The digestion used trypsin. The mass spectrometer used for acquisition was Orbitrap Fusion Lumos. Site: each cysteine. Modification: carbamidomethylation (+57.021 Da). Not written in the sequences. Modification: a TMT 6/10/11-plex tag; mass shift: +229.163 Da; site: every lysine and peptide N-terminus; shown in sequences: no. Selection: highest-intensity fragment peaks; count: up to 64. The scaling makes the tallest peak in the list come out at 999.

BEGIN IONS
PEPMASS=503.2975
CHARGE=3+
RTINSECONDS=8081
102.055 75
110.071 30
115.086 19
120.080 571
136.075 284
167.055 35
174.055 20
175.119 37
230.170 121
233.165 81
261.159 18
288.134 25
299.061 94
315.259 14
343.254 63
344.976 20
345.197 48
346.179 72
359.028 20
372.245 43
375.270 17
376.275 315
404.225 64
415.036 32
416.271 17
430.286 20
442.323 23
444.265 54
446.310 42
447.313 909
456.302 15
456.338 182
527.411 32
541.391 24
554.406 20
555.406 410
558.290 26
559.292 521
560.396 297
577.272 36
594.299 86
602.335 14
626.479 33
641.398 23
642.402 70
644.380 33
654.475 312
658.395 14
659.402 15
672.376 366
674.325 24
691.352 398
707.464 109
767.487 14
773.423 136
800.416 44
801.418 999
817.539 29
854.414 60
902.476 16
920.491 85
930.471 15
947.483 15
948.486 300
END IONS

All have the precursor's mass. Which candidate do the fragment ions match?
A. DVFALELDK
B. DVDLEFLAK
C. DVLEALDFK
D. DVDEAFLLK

Answer: B

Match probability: 99%
Fragment matches: 801.42: b5, 447.31: y2, 120.08: immonium F, 559.29: b3, 672.38: b4, 376.28: y1, 948.49: b6, 560.40: y3, 773.42: a5, 230.17: tag ion, 707.46: y4, 920.49: a6, 233.17: int. FL-CO, 102.06: immonium E, 444.27: b2, 345.20: b1, 644.38: a4, 430.29: y2-NH3, 261.16: int. FL, 416.27: a2, 930.47: b6-H2O